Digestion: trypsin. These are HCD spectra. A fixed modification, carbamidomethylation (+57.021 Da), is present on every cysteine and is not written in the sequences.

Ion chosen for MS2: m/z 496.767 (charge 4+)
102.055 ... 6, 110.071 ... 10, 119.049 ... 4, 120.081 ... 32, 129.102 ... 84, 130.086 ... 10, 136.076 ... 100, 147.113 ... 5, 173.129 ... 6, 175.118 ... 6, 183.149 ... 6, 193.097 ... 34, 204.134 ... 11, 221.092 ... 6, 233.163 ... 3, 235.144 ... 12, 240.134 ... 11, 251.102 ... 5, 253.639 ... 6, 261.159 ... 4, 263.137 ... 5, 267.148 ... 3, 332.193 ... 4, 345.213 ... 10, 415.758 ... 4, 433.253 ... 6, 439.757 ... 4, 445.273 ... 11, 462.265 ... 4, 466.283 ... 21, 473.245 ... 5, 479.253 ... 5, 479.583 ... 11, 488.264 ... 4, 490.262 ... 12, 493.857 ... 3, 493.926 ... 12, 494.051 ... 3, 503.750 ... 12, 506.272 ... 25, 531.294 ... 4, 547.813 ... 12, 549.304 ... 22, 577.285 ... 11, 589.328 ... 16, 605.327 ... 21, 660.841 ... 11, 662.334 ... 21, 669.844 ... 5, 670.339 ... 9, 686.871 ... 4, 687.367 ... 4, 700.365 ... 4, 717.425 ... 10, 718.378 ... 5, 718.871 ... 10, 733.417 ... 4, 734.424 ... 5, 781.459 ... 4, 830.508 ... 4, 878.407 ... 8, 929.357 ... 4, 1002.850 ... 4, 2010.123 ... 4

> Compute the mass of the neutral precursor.
Take the m/z, subtract 1.00728, multiply what remains by 4, and you get 1983.039 Da.

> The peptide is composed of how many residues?
Its length is 18 residues.

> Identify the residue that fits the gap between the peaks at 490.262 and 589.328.
The gap amounts to 99.066; the matching residue is valine (V) at residue mass 99.068.

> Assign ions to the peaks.
147.113 = y1 +K, 204.134 = y2 +G, 490.262 = y5 +SQA, 589.328 = y6 +V, 717.425 = y7 +K, 830.508 = y8 +L, 415.758 = y8^2, 466.283 = y9^2 +T, 547.813 = y10^2 +Y, 605.327 = y11^2 +D, 669.844 = y12^2 +E, 718.378 = y13^2 +P, 479.253 = y13^3, 221.092 = b2 +GY, 549.304 = b5 +KLS, 129.102 = y1-H2O, 130.086 = y1-NH3, 660.841 = y12-H2O^2, 531.294 = b5-H2O, 193.097 = a2, 102.055 = imm(E), 136.076 = imm(Y)

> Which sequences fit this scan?
GYKLSPEDYTLKVSQAGK
Confidence: 99%
Close rivals: n/a

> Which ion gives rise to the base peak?
m/z 136.076 represents imm(Y), namely the immonium ion of tyrosine.